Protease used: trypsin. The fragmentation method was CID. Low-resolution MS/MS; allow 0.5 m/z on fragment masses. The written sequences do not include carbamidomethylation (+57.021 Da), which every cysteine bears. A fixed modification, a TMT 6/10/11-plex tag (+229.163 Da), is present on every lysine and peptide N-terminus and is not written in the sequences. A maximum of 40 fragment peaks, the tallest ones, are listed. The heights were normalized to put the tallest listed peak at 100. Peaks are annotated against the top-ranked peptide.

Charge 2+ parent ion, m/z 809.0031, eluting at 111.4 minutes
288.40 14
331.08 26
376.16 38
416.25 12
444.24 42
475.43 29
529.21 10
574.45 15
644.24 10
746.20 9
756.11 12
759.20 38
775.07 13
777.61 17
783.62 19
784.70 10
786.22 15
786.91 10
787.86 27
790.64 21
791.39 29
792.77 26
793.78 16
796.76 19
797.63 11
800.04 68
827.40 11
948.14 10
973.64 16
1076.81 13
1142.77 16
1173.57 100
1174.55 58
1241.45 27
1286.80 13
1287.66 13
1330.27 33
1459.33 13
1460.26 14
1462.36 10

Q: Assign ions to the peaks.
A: 376.16 (y1); 475.43 (y2); 574.45 (y3); 1076.81 (y9); 1173.57 (y10); 1286.80 (y11); 331.08 (b1); 444.24 (b2); 1142.77 (b10); 1241.45 (b11); 416.25 (a2); 800.04 (parent-H2O²⁺); 1174.55 (y10 13C); 1287.66 (y11 13C)

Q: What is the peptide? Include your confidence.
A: TLPGASSSLVVK (high)

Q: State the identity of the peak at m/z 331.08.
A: Ion: b1. m/z: 331.08. Corresponds to the first residue (T), charge 1+.

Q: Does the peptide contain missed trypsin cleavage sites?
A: None present.

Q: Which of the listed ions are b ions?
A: b1, b2, b10 and b11.